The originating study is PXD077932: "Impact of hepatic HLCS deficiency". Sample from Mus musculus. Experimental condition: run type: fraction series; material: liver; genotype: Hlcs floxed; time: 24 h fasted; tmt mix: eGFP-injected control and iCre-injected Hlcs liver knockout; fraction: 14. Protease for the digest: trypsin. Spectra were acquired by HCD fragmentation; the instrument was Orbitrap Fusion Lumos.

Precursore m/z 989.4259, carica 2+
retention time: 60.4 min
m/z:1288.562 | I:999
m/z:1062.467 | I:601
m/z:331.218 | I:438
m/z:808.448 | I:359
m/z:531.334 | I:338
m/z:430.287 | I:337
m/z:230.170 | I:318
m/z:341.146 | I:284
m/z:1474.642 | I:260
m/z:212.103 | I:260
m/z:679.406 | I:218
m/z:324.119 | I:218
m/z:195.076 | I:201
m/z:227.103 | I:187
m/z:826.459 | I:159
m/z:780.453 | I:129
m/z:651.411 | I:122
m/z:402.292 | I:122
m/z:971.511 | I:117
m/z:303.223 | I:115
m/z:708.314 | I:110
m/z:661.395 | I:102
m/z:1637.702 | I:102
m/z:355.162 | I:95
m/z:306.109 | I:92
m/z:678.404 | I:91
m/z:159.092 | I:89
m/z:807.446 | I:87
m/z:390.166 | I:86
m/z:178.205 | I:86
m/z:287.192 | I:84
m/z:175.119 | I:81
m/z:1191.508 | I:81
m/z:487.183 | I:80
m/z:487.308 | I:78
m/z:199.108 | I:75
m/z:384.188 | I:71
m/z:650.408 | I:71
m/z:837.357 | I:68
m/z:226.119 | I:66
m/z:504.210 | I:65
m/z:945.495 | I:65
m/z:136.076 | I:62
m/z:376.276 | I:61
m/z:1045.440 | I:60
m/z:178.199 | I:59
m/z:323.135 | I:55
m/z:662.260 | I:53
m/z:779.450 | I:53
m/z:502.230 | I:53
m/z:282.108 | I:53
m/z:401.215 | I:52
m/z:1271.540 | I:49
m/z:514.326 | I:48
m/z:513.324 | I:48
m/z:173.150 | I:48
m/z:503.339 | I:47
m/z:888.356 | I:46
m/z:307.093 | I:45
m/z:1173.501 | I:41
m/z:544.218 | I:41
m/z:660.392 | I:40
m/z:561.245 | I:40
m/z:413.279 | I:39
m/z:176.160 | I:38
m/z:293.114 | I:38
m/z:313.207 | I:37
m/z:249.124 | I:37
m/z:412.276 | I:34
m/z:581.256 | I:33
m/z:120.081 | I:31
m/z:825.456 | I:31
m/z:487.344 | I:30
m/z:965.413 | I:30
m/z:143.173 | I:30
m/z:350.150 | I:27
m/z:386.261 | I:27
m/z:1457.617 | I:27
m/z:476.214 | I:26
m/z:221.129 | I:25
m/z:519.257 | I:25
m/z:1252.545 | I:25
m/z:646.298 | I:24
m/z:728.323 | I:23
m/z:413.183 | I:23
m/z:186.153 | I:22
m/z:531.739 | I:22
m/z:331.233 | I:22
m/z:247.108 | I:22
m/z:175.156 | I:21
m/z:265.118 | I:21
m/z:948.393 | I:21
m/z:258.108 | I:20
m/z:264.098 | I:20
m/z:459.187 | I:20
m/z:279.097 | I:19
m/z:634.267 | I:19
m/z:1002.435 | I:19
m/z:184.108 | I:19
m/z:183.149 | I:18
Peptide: NPEYWPEPQEFC[Carbamidomethyl]PER
Confidence: 0.99
Other candidates: none
PTMs: carbamidomethylation on C12
Formula: C89H120N22O28S
Monoisotopic mass: 1976.8363 Da
Intensity explained: 51%
Backbone bonds with an ion: 12 of 14
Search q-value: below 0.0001
Protein match: Cytochrome P450 3A25 (Cyp3a25, O09158)
Location: 404-418
Organism: Mus musculus
Stretches of unproven order: N1-P2, P13-E14
Marked peaks:
mz,ion
120.081,immonium F
136.076,immonium Y
159.092,immonium W
175.119,y1
184.108,a2
195.076,b2-17
199.108,internal-PE-28
212.103,b2
226.119,internal-PQ
227.103,internal-PE
258.108,internal-QE
265.118,internal-EY-28
293.114,internal-EY
323.135,b3-18
324.119,b3-17
341.146,b3
350.150,internal-YW
355.162,internal-EPQ
384.188,y3-17
390.166,internal-PEY
401.215,y3
413.183,internal-WPE
476.214,a4
487.183,b4-17
502.230,internal-PQEF
504.210,b4
531.739,y8(2+)
544.218,y4-17
561.245,y4
581.256,internal-PEPQE
662.260,internal-PQEFC[Carbamidomethyl]
708.314,y5
728.323,internal-PEPQEF
837.357,y6
948.393,y7-17
965.413,y7
1045.440,y8-17
1062.467,y8
1173.501,y9-18
1191.508,y9
1271.540,y10-17
1288.562,y10
1457.617,y11-17
1474.642,y11
1637.702,y12